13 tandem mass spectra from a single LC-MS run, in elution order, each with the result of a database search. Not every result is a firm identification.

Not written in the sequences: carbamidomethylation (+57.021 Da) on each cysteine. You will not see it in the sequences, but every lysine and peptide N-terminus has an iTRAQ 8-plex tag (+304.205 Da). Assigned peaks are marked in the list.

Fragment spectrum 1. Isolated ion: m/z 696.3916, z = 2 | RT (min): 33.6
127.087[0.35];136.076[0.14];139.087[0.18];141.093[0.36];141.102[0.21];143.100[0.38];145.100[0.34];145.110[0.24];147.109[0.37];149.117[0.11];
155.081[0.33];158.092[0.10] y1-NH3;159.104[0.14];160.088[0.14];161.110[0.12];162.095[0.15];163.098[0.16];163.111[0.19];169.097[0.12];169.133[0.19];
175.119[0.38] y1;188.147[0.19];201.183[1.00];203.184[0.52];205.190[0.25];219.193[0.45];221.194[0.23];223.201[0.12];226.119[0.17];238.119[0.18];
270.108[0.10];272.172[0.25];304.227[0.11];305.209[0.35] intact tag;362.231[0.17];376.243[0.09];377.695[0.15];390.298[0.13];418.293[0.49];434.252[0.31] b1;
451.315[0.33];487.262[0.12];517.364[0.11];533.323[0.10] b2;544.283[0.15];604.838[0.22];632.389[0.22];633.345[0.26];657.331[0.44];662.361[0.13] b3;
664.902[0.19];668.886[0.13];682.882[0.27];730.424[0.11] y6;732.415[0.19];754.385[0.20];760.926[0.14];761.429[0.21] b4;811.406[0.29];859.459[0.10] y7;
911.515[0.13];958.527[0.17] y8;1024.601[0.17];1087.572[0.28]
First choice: Q(+0.98)VEVLTNQR [0.70]; alternatively none of these [0.30]
Measured neutral mass: 1390.769 Da

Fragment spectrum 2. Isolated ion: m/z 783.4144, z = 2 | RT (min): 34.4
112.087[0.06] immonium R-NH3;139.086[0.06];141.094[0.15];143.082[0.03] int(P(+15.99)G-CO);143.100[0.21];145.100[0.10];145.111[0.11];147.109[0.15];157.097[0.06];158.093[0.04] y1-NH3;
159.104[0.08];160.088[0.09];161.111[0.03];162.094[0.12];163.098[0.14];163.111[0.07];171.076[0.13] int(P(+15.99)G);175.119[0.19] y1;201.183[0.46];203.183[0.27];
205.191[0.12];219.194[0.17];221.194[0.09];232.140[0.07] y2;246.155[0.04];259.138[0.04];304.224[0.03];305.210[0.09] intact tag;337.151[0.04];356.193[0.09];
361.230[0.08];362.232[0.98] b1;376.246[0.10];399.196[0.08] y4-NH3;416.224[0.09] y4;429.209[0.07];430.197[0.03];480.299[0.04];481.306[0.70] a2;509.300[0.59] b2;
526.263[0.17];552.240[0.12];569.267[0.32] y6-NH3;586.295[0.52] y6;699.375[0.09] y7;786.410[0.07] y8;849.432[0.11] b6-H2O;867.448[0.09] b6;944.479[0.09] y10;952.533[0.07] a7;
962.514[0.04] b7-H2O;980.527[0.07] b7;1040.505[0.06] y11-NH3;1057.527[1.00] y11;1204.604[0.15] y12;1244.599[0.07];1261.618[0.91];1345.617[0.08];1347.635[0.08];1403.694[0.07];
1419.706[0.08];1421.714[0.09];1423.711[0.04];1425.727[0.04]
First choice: GFP(+15.99)GTSLP(+15.99)GPSGR [0.75]; alternatively none of these [0.25]
Measured neutral mass: 1564.814 Da

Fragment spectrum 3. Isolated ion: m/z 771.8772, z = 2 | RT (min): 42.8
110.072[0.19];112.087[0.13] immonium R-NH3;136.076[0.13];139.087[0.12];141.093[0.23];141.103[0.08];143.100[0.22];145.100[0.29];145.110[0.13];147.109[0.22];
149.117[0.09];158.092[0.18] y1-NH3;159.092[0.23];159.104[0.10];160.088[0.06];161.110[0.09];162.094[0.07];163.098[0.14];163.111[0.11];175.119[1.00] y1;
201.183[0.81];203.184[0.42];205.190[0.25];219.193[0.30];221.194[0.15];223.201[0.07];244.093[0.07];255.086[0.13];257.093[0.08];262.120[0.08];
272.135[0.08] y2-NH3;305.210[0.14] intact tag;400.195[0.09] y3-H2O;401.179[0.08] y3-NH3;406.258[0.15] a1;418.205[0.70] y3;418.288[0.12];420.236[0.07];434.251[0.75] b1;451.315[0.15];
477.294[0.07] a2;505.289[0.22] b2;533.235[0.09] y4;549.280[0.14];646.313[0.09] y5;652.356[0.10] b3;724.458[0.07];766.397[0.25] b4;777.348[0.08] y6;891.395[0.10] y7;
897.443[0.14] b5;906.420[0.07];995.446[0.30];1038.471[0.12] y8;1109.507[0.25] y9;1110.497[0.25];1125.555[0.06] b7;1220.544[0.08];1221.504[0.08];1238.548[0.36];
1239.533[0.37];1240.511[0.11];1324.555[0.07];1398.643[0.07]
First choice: EAFNMIDQ(+0.98)NR [0.60]; alternatively EAFNMIDQN(+0.98)R [0.40]
Measured neutral mass: 1541.740 Da

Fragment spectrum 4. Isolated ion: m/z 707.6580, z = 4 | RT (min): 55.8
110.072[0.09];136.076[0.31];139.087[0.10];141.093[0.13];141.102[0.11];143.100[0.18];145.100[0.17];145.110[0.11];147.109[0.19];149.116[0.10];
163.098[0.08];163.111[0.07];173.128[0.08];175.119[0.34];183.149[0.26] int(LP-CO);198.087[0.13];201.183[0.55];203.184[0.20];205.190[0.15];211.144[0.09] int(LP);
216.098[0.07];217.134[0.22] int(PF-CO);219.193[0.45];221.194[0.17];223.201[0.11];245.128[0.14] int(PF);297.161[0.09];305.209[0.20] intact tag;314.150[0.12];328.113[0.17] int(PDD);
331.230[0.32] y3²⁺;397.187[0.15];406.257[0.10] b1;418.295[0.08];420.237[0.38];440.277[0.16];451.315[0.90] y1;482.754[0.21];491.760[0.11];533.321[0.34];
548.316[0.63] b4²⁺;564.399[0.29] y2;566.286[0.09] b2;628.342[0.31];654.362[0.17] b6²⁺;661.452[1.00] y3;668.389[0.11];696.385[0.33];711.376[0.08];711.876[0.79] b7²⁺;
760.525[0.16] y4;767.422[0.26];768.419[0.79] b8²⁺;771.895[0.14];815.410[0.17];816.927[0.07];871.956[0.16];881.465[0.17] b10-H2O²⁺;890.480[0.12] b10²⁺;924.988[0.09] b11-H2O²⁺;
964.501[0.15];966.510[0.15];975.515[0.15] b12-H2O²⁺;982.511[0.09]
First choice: TCPKPDDLPFSTVVPLK isolated at M+1 [0.99]
Monoisotopic mass: 2825.6129 Da | Explained intensity: 48% | Cleavages seen: 11 of 16 | Measured neutral mass: 2826.603 Da (M+1 peak)

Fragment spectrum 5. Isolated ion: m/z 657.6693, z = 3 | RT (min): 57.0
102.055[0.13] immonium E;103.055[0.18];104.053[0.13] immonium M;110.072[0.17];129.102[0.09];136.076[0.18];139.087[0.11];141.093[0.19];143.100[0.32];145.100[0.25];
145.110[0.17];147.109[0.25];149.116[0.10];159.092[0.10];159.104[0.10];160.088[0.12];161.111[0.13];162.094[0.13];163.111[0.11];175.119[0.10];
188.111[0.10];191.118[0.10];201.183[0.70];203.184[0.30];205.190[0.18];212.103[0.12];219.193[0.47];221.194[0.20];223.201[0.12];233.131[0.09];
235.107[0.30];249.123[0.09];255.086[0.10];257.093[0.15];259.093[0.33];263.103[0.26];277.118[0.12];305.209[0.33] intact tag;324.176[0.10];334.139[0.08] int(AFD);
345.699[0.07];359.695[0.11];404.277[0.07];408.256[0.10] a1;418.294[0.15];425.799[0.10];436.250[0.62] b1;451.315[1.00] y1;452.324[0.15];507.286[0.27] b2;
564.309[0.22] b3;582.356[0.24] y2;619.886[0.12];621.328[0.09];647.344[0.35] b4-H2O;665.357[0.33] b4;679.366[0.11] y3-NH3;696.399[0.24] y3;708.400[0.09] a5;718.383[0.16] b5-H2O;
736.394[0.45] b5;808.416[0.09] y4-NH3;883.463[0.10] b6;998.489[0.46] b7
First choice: MAGTAFDFENMK isolated at M+1 [0.99]
Monoisotopic mass: 1968.9899 Da | Explained intensity: 42% | Cleavages seen: 10 of 11 | Measured neutral mass: 1969.986 Da (M+1 peak)

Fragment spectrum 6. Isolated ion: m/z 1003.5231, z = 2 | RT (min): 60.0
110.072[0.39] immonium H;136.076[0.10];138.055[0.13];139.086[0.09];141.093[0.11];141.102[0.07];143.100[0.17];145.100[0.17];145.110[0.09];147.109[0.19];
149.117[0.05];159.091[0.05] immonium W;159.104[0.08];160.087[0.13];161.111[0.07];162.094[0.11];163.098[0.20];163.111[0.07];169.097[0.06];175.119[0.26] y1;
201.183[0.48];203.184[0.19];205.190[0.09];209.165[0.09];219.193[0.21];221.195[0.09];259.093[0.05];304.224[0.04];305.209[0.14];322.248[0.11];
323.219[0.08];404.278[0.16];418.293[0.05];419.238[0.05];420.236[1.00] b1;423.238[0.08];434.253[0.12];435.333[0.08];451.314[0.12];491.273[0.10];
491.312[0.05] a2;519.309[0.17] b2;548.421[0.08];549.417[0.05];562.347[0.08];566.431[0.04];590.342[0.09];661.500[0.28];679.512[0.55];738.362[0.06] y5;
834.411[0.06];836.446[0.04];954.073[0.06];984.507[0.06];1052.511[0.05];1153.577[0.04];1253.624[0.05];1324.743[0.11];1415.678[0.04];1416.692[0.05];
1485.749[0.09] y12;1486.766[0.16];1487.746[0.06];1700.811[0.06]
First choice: DVPAVEITHTFWER isolated at M+2 [0.35]; alternatively none of these [0.65]
Measured neutral mass: 2005.032 Da (M+2 peak)

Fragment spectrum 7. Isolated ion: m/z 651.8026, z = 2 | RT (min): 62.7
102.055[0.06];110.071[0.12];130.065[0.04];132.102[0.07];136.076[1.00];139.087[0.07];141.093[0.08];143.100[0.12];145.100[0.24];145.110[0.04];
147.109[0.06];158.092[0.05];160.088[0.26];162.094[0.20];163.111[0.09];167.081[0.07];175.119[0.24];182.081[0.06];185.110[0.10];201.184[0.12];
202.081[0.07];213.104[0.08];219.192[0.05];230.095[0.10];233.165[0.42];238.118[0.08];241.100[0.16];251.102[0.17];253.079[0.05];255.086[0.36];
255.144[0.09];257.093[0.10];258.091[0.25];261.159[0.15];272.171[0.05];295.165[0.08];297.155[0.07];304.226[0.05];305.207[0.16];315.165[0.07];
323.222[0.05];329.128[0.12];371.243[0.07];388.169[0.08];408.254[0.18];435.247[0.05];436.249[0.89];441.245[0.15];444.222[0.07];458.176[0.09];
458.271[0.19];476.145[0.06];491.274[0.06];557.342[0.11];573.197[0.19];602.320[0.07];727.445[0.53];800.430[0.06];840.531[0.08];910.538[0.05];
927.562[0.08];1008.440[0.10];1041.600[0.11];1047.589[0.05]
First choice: unassigned
Measured neutral mass: 1301.591 Da

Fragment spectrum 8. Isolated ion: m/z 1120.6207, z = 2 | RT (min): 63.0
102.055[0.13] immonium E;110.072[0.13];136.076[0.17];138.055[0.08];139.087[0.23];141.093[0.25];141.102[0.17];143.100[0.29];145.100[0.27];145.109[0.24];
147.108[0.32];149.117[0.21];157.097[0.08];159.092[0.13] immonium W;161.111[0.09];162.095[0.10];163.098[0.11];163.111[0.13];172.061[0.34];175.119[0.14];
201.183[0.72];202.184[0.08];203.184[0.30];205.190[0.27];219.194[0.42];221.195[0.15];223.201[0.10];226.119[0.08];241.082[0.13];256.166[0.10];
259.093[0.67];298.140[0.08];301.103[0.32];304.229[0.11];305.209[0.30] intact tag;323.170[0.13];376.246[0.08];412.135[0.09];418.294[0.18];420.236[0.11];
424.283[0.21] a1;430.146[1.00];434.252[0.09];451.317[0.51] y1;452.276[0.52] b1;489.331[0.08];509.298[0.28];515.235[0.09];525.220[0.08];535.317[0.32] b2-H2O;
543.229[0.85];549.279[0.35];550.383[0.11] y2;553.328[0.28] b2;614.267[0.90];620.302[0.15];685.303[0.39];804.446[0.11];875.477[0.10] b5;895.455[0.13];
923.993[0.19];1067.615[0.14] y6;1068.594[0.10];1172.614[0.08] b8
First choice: FTPPQPAEPWSFVK isolated at M+1 [0.80]; alternatively none of these [0.20]
Measured neutral mass: 2239.227 Da (M+1 peak)

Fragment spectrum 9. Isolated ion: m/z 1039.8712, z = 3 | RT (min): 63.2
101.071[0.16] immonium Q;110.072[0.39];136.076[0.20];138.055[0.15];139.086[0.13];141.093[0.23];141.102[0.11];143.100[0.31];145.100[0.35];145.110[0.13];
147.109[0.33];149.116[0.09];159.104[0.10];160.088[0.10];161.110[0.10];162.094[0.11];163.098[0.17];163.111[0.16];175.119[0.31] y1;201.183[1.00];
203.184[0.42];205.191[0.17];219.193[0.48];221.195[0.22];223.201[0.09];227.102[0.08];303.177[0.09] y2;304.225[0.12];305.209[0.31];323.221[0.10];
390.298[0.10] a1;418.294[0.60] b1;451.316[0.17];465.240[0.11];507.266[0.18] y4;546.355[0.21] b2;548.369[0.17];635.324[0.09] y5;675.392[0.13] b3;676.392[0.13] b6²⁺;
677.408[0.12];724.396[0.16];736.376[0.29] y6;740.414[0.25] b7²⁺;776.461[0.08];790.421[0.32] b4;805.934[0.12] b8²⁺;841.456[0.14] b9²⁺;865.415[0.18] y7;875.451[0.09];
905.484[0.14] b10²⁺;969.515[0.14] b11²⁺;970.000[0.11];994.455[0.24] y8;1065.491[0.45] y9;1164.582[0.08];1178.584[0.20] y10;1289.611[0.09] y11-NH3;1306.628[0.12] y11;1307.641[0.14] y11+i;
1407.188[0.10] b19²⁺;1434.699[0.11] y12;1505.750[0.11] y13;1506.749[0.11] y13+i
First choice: LQEDKEQMAQQLAEETQGFQR isolated at M+2 [0.99]
Monoisotopic mass: 3114.5865 Da | Explained intensity: 42% | Cleavages seen: 18 of 20 | Measured neutral mass: 3116.592 Da (M+2 peak)

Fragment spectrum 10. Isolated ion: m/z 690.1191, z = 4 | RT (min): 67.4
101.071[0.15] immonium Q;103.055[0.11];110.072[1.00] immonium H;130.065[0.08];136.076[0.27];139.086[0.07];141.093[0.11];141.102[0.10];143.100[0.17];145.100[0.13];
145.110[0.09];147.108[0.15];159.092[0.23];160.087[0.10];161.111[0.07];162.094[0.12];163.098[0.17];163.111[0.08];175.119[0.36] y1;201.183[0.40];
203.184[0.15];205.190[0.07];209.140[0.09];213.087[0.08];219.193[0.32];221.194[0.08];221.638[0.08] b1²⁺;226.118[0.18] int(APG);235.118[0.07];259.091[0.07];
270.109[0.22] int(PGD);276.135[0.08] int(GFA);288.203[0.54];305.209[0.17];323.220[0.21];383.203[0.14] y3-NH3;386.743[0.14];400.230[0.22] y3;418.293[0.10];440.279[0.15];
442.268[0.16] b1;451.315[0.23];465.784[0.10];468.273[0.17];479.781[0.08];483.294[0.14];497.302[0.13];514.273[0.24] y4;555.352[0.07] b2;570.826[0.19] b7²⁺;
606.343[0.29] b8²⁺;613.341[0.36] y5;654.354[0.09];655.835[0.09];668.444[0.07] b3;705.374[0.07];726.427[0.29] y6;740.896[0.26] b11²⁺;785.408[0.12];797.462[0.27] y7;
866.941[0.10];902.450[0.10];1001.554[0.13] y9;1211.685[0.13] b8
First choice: HLISTHFAPGDFQGFALVNPQR isolated at M+1 [0.98]
Monoisotopic mass: 2755.4501 Da | Explained intensity: 44% | Cleavages seen: 13 of 21 | Measured neutral mass: 2756.447 Da (M+1 peak)

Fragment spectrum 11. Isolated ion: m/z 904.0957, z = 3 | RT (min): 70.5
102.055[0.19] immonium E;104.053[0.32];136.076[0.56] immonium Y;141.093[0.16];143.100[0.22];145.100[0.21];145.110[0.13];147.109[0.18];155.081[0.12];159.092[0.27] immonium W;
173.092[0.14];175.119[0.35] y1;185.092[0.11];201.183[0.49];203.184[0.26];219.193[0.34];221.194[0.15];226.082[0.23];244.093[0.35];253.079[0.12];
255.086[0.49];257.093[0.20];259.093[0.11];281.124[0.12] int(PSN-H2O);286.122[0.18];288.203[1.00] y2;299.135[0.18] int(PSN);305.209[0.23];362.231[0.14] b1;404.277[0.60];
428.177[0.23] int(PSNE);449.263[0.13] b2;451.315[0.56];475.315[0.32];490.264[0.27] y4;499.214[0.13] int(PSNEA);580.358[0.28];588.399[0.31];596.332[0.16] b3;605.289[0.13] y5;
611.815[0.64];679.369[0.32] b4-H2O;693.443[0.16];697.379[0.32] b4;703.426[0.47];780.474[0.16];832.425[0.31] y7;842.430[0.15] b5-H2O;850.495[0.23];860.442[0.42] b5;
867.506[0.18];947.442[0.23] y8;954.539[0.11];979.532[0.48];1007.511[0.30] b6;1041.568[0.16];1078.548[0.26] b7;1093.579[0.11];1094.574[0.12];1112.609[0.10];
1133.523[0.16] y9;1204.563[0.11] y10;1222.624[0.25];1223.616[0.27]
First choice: GSFTYFAPSNEAWDNLDSDIR isolated at M+1 [0.98]
Monoisotopic mass: 2708.2661 Da | Explained intensity: 39% | Cleavages seen: 15 of 20 | Measured neutral mass: 2709.265 Da (M+1 peak)

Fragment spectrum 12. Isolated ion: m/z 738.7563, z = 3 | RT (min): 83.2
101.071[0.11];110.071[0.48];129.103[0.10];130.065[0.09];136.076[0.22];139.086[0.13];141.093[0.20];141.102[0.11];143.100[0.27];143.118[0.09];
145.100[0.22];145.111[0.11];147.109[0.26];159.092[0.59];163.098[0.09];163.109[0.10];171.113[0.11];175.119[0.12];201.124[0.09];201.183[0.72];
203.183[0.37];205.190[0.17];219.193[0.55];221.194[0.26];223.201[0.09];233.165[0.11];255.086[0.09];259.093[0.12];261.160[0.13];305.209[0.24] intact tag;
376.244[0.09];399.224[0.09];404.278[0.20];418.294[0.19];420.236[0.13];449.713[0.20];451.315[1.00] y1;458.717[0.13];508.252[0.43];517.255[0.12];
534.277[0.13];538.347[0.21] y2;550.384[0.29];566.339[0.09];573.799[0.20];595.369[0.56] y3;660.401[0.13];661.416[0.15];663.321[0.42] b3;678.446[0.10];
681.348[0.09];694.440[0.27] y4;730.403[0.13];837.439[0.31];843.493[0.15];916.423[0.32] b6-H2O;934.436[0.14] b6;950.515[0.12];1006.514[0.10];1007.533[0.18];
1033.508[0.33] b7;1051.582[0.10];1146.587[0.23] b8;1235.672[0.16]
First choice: ENDPSSVLLFLVGSK isolated at M+1 [0.99]
Monoisotopic mass: 2212.2565 Da | Explained intensity: 27% | Cleavages seen: 8 of 14 | Measured neutral mass: 2213.247 Da (M+1 peak)

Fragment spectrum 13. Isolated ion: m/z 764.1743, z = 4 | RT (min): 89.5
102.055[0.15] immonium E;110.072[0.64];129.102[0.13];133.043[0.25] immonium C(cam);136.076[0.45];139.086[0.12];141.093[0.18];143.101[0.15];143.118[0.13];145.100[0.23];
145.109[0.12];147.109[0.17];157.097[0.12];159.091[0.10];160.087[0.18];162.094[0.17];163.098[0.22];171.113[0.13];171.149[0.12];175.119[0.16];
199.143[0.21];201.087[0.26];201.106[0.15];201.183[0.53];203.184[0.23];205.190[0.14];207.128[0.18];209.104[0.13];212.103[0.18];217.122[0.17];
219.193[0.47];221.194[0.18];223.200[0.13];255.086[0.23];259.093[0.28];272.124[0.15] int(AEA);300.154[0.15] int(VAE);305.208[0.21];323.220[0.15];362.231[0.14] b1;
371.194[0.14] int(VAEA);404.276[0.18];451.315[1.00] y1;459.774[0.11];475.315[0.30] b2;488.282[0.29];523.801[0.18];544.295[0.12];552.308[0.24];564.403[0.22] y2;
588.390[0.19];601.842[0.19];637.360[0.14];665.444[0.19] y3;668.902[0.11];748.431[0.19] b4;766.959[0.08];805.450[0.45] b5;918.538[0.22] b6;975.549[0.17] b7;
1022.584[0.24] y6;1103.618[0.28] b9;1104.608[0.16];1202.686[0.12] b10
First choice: GLLCGLGAGVAEAVVVVCPMETIK isolated at M+2 [0.99]
Monoisotopic mass: 3050.6792 Da | Explained intensity: 32% | Cleavages seen: 12 of 23 | Measured neutral mass: 3052.668 Da (M+2 peak)

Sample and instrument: Taxonomy: Homo sapiens. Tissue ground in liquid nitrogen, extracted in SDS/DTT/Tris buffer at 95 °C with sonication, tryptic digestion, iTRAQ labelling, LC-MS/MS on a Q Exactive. Sample details: material: uterosacral ligament connective tissue. enzyme=trypsin. The spectra were recorded on Q Exactive.